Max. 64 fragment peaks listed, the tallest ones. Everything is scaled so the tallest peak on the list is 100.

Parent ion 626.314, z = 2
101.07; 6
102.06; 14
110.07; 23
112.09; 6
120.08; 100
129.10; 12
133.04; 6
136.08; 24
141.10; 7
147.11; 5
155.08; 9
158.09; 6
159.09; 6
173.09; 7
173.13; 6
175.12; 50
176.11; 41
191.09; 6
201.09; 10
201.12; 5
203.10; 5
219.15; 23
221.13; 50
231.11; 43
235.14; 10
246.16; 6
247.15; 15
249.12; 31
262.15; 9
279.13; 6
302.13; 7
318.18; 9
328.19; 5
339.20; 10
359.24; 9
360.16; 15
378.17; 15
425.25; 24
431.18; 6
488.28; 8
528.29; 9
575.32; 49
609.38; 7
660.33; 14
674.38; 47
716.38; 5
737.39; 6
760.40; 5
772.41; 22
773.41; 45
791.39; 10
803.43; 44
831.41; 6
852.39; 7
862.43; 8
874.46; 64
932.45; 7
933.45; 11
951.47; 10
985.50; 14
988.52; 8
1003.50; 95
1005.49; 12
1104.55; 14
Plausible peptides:
* FTEAEVSEIAR: 99%
Chemical formula: C54H86N14O20
Theoretical neutral mass: 1250.6143 Da
Explained intensity: 60%
Backbone bonds with an ion: 10 of 10
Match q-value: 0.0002
Protein match: Proteasome subunit beta (prcB, A0ABY3ZBB1)
Residues: 230-240
Protein's organism: Streptomyces rimosus
Observed mass: 1250.613 Da
Peak identities:
| m/z | ion |
|---|---|
| 102.06 | immonium E |
| 112.09 | immonium R-NH3 |
| 120.08 | immonium F |
| 158.09 | y1-NH3 |
| 173.09 | internal EA-CO |
| 175.12 | y1 |
| 201.09 | internal EA |
| 221.13 | a2 |
| 231.11 | b2-H2O |
| 246.16 | y2 |
| 249.12 | b2 |
| 302.13 | internal TEA |
| 359.24 | y3 |
| 360.16 | b3-H2O |
| 378.17 | b3 |
| 488.28 | y4 |
| 575.32 | y5 |
| 674.38 | y6 |
| 803.43 | y7 |
| 874.46 | y8 |
| 985.50 | y9-H2O |
| 1003.50 | y9 |
| 1104.55 | y10 |

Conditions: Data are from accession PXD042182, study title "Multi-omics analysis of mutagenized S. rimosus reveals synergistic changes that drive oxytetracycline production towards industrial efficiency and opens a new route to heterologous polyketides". Sample organism: Streptomyces rimosus subsp. rimosus. Sample conditions: material: cells. The digesting enzyme was trypsin. Mass spectrometer: Q Exactive HF. Where isotope peaks gave a fragment's charge, it was converted to its singly charged m/z.